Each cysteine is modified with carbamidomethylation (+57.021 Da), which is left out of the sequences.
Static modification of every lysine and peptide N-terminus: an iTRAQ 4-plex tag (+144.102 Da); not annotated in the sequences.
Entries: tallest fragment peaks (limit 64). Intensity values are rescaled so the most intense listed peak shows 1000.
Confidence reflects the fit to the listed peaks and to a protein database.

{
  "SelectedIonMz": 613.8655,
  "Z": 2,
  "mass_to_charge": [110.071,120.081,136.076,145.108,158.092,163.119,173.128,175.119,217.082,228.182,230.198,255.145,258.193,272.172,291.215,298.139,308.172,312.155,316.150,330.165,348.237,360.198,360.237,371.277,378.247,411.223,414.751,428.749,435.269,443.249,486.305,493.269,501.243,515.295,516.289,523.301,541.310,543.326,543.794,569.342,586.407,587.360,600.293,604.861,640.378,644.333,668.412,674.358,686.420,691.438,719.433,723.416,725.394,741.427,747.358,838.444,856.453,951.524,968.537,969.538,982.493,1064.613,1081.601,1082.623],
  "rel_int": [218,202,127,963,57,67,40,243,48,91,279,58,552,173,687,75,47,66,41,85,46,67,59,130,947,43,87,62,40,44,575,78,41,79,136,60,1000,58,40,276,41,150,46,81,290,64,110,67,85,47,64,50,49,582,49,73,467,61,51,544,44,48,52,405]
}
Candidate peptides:
1) IIDTVYSK 99%
PTMs: only the fixed ones
Elemental formula: C51[13C]6H95N11[15N]2O16
Theoretical neutral mass: 1225.7162 Da
Precursor error: +0.2 ppm
Explained intensity: 72%
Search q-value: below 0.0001
From protein: Fibrous sheath-interacting protein 2 (Fsip2, A2ARZ3)
Taxon: Mus musculus
Residues the ladder does not order: none
Matched peaks: 291.22 is y1 | 378.25 is y2 | 541.31 is y3 | 640.38 is y4 | 741.43 is y5 | 856.45 is y6 | 969.54 is y7 | 258.19 is b1 | 371.28 is b2 | 486.31 is b3 | 686.42 is b5 | 360.24 is y2-18 | 523.30 is y3-18 | 723.42 is y5-18 | 838.44 is y6-18 | 951.52 is y7-18 | 569.34 is b4-18 | 668.41 is b5-18 | 230.20 is a1 | 604.86 is precursor-18^2+ | 217.08 is internal DT | 298.14 is internal DTV-18 | 312.16 is internal IDT-18 | 316.15 is internal DTV | 330.17 is internal IDT | 136.08 is Y immonium | 145.11 is cleaved tag

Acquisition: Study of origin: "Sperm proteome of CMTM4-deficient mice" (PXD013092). The material is from Mus musculus. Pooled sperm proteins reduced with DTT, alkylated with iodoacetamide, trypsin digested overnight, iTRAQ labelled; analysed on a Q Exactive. Protein cleavage by trypsin. Mass spectrometer used: Q Exactive.